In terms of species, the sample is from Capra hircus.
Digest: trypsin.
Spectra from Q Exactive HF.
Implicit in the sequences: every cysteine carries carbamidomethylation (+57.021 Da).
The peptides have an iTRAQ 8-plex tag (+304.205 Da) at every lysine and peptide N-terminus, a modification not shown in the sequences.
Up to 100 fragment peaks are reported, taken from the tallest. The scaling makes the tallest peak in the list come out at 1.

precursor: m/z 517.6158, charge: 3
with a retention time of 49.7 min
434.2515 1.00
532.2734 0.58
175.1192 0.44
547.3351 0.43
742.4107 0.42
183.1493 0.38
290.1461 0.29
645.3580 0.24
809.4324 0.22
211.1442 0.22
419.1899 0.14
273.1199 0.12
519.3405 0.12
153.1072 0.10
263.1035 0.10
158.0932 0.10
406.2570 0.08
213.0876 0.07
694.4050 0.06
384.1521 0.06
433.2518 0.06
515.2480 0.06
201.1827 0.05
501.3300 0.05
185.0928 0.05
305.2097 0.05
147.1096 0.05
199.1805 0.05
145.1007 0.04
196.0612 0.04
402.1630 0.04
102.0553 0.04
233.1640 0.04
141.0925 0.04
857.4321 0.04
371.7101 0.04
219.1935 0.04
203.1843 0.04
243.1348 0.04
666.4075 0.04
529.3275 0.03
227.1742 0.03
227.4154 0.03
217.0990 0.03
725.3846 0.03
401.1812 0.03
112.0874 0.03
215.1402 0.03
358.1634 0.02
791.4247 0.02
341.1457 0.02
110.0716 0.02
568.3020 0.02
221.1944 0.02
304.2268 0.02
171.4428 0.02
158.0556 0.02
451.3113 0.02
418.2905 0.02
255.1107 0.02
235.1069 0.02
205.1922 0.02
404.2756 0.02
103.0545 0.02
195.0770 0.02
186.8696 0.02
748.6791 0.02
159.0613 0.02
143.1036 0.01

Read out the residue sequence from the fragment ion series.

The 3+ precursor ion, m/z 517.6158, has neutral mass 1549.826 Da.

y series read C-terminus first; origin at water plus a proton (19.018):
y1 175.1192: +156.1014 = R
y2 290.1461: +115.0269 = D
y3 419.1899: +129.0438 = E
y4 532.2734: +113.0835 = L/I
y5 645.3580: +113.0846 = L/I
y6 742.4107: +97.0527 = P
y7 857.4321: +115.0214 = D
MH+ minus the last y ion: 693.40 = a gap, not read here

b series, read from the N-terminus, beginning at a proton (1.007):
b1 434.2515: +433.2442 = E with the terminal +304.21
b2 547.3351: +113.0836 = L/I
b3 694.4050: +147.0699 = F
b4 809.4324: +115.0274 = D

With a calculated mass of 1549.829 Da, ELFDPIIEDR is the matched peptide. Telling L from I takes more than these masses.

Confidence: firm
Peaks accounted for:
b1 434.2515
y4 532.2734
y1 175.1192
b2 547.3351
y6 742.4107
int. PI-28 183.1493
y2 290.1461
y5 645.3580
b4 809.4324
int. PI 211.1442
y3 419.1899
y2-17 273.1199
a2 519.3405
int. FD 263.1035
y1-17 158.0932
a1 406.2570
int. DP 213.0876
b3 694.4050
y4-17 515.2480
int. DP-28 185.0928
int. II-28 199.1805
y3-17 402.1630
immonium E 102.0553
y7 857.4321
y6(2+) 371.7101
int. IE 243.1348
a3 666.4075
b2-18 529.3275
int. II 227.1742
y6-17 725.3846
y3-18 401.1812
immonium R-17 112.0874
int. IE-28 215.1402
int. IED 358.1634
b4-18 791.4247
int. PIIED 568.3020
int. FD-28 235.1069